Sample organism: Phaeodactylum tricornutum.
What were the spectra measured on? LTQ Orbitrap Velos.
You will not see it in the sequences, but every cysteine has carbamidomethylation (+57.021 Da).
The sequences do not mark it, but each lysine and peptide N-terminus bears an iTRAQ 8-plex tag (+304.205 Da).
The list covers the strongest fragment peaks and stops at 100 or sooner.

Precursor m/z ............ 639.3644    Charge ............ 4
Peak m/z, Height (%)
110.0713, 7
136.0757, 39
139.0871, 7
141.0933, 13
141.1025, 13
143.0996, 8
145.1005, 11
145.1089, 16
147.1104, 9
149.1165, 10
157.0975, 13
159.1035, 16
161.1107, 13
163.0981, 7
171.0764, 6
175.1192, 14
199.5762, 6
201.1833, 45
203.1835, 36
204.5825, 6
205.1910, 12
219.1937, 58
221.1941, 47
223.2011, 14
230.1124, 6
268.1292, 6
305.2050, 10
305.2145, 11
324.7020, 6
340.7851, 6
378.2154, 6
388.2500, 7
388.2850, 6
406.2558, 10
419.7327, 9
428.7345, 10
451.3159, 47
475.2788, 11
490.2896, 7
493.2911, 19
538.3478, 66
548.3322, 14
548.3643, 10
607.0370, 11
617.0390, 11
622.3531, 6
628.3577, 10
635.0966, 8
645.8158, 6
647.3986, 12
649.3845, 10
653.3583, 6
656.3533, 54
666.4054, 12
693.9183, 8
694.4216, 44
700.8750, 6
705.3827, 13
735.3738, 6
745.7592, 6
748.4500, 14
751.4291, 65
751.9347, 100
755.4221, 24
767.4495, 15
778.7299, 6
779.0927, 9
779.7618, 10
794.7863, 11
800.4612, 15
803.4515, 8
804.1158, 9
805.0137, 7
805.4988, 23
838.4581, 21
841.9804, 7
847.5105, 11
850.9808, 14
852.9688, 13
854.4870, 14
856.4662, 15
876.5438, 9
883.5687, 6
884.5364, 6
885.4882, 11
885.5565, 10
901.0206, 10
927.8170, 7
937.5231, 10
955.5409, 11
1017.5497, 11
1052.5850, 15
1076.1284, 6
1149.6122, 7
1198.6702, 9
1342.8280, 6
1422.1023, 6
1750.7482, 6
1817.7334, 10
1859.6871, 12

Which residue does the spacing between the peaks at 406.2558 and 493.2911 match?
Gap of 87.0353 observed, consistent with residue mass 87.0320 for serine (S).

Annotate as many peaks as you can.
451.3159 y1, 538.3478 y2, 666.4054 y3, 767.4495 y4, 854.4870 y5, 1052.5850 y7, 406.2558 b1, 493.2911 b2, 656.3533 b3, 755.4221 b4, 856.4662 b5, 955.5409 b6, 694.4216 b7 2+, 751.9347 b8 2+, 800.4612 b9 2+, 850.9808 b10 2+, 649.3845 y3-NH3, 324.7020 y3-H2O 2+, 475.2788 b2-H2O, 838.4581 b5-H2O, 937.5231 b6-H2O, 841.9804 b10-H2O 2+, 885.4882 b11-H2O 2+, 628.3577 a3, 230.1124 int TQ, 548.3322 int KD, 647.3986 int VKD, 748.4500 int TVKD, 136.0757 imm Y, 305.2145 whole tag

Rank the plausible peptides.
1. TSYVTVKDPTSTQSK, probability 99%